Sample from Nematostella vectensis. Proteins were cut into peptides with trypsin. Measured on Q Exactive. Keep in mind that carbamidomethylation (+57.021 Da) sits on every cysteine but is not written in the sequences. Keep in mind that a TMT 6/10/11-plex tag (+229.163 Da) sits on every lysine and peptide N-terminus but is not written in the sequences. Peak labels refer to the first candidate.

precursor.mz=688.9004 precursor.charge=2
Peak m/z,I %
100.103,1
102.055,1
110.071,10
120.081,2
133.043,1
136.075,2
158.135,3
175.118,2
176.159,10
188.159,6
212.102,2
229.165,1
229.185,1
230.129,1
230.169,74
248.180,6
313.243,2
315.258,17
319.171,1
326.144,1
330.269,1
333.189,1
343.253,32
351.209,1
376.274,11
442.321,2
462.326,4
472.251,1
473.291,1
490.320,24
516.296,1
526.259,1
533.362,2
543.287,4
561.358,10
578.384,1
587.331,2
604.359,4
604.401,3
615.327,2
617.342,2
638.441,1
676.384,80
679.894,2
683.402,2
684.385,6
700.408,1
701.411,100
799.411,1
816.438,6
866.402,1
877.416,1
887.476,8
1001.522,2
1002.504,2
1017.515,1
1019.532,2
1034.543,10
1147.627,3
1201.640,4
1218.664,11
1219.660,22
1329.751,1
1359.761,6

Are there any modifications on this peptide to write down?
No, nothing to report.

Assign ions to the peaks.
120.08 = immonium F | 212.10 = internal PN | 230.17 = intact tag | 315.26 = a1 | 326.14 = internal PNN | 343.25 = b1 | 351.21 = y4²⁺ | 376.27 = y1 | 462.33 = a2 | 473.29 = y2-NH3 | 490.32 = b2 | 533.36 = a3 | 561.36 = b3 | 587.33 = y3-NH3 | 604.36 = y3 | 676.38 = b4 | 679.89 = prec-H2O²⁺ | 683.40 = y4-H2O | 684.39 = y4-NH3 | 701.41 = y4 | 799.41 = y5-NH3 | 816.44 = y5 | 887.48 = b6 | 1001.52 = b7 | 1017.52 = y7-NH3 | 1034.54 = y7

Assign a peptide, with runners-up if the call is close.
LFADPNNK
Confidence: 99%

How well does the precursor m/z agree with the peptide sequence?
With a calculated m/z of 688.9005, the error comes to -0.2 ppm.

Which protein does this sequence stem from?
SCP domain-containing protein (NEMVEDRAFT_v1g188590, A7SDQ2), residues 27 to 34.

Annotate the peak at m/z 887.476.
That peak, m/z 887.476, is b6: the first 6 residues (LFADPN), charge 1+.

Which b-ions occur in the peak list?
b1, b2, b3, b4, b6 and b7.